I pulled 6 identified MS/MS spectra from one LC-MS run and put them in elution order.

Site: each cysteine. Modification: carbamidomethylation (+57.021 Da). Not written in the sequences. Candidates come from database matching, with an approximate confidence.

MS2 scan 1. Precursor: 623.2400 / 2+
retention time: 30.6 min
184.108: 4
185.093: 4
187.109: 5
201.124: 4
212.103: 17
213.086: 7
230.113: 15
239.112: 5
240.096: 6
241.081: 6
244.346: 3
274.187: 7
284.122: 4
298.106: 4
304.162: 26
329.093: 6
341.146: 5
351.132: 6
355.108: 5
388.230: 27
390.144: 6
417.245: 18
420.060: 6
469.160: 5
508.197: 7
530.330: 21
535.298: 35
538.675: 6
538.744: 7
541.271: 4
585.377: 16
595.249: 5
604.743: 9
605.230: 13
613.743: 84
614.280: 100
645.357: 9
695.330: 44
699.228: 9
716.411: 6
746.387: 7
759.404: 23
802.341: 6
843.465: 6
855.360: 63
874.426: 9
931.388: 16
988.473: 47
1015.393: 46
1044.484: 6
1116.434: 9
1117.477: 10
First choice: QTCCCFNVR isolated at M+1 [very likely]
Assigned peaks:
- y2, 274.187
- y3, 388.230
- y4, 535.298
- y5, 695.330
- y6, 855.360
- y7, 1015.393
- y7^2+, 508.197
- y8, 1116.434
- b2, 230.113
- b3, 390.144
- b2-18, 212.103
- b2-17, 213.086
- prec-18^2+, 613.743

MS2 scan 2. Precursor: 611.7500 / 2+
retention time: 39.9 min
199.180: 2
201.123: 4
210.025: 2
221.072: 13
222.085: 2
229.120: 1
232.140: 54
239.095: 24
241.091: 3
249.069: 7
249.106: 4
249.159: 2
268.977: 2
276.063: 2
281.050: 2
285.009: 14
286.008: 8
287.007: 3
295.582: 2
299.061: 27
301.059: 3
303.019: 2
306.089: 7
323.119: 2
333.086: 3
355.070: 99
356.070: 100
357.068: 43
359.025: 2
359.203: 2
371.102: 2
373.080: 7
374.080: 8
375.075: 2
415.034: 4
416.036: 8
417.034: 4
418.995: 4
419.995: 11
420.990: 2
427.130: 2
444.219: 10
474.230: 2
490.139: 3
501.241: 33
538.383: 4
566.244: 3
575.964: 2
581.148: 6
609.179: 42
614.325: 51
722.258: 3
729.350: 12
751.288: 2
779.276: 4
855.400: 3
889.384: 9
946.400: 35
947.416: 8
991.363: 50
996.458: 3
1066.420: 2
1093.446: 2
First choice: [Acetyl]-M[Oxidation]SGCDLGPDGR [near certain]
Assigned peaks:
- y2, 232.140
- y4, 444.219
- y5, 501.241
- y6, 614.325
- y7, 729.350
- y8, 889.384
- y9, 946.400
- b6, 722.258
- b7, 779.276
- b9, 991.363
- int(GCD), 333.086

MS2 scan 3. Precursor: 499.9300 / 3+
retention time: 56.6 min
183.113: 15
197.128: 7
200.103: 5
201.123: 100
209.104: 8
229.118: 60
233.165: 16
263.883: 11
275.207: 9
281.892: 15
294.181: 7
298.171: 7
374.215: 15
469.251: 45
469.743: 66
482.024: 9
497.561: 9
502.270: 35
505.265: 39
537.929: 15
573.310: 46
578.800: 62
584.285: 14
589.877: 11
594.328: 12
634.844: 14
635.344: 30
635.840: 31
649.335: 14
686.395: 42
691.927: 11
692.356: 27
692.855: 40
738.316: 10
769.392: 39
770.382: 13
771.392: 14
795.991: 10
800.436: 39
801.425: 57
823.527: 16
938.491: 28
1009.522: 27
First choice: LDIFAHN[Deamidated]LAQAQR [near certain]
Assigned peaks:
- y3, 374.215
- y4, 502.270
- y5, 573.310
- y6, 686.395
- y7, 801.425
- y8, 938.491
- y8^2+, 469.743
- y9, 1009.522
- y9^2+, 505.265
- y10^2+, 578.800
- y11^2+, 635.344
- y12^2+, 692.855
- b2, 229.118
- a2, 201.123
- int(AQ), 200.103
- int(AH), 209.104
- y11^2+ iso1, 635.840

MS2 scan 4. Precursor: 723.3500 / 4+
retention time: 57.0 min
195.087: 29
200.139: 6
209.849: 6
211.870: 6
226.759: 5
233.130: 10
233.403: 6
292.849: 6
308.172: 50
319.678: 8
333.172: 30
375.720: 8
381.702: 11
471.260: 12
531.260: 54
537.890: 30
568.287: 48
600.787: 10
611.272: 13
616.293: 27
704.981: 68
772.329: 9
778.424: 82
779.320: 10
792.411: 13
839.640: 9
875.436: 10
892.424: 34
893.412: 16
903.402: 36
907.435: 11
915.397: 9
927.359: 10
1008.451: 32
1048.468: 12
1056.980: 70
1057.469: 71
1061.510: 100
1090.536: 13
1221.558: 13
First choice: GHIPYPLPPNYSYGLCPGN[Deamidated]GTTKEEK [very likely]
Assigned peaks:
- y7, 792.411
- y8, 907.435
- y10, 1061.510
- y10^2+, 531.260
- y11^2+, 611.272
- y18^2+, 1008.451
- y19^2+, 1056.980
- y19^3+, 704.981
- b2, 195.087
- b3, 308.172
- b5, 568.287
- b6^2+, 333.172
- b7, 778.424
- y19-17^2+, 1048.468
- int(IPYP), 471.260

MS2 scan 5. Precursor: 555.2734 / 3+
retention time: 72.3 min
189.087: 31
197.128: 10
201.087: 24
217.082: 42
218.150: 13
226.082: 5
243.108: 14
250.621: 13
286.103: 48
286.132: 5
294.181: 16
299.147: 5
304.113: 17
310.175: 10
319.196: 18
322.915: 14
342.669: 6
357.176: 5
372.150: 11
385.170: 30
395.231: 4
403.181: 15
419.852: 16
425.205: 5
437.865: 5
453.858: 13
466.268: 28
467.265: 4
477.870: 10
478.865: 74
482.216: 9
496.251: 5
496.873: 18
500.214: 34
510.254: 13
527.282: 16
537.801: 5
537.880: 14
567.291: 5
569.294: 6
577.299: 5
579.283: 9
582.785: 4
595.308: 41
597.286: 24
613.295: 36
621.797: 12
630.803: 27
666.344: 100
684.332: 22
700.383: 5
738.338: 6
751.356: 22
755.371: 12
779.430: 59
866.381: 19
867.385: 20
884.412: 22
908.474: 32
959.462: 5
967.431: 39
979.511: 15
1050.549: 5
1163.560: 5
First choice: NQEQLAAELAEFTAK isolated at M+1 [very likely]
Assigned peaks:
- y2, 218.150
- y3, 319.196
- y4, 466.268
- y5, 595.308
- y6, 666.344
- y7, 779.430
- y8, 908.474
- y9, 979.511
- y10, 1050.549
- b2, 243.108
- b3, 372.150
- b4, 500.214
- b5, 613.295
- b6, 684.332
- b7, 755.371
- b8, 884.412
- y5-18, 577.299
- b2-17, 226.082
- b7-17, 738.338
- b8-17, 867.385
- int(AE), 201.087

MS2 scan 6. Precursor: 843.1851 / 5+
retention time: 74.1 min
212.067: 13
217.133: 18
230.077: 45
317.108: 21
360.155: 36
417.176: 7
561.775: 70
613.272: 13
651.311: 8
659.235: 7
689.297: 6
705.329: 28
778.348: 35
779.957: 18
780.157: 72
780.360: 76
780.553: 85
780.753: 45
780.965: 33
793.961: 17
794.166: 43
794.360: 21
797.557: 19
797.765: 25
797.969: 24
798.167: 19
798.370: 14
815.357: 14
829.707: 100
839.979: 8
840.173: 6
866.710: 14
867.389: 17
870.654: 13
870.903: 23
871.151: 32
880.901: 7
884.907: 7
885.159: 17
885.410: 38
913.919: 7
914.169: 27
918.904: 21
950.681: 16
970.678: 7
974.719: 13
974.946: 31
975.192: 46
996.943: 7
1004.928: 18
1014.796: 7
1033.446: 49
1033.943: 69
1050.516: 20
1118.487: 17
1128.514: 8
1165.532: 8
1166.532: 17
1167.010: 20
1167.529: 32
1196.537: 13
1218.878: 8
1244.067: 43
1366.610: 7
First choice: DNSPFDGPGGNLAHAFQPGPGIGGDAHFDEDERWTNNFR [very likely]
Assigned peaks:
- y8^2+, 561.775
- y10, 1366.610
- y14^2+, 918.904
- y16^2+, 1004.928
- y17^2+, 1033.446
- y17^3+, 689.297
- y19^2+, 1118.487
- y20^2+, 1167.010
- y20^3+, 778.348
- y22^2+, 1244.067
- y22^3+, 829.707
- y36^5+, 779.957
- b2, 230.077
- b3, 317.108
- b2-18, 212.067
- b6-17, 659.235
- int(PFD), 360.155
- int(PFDG), 417.176
- y36^5+ iso1, 780.157
- y36^5+ iso2, 780.360
- y36^5+ iso3, 780.553
- y17^2+ iso1, 1033.943

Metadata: The sample analysed here came from Homo sapiens. The sample: material: exosomes (extracellular vesicles) from AML blasts; clinical group: acute myeloid leukemia; method: LC-MS/MS, Q Exactive. The peptides result from digestion with trypsin. Frag. method: HCD.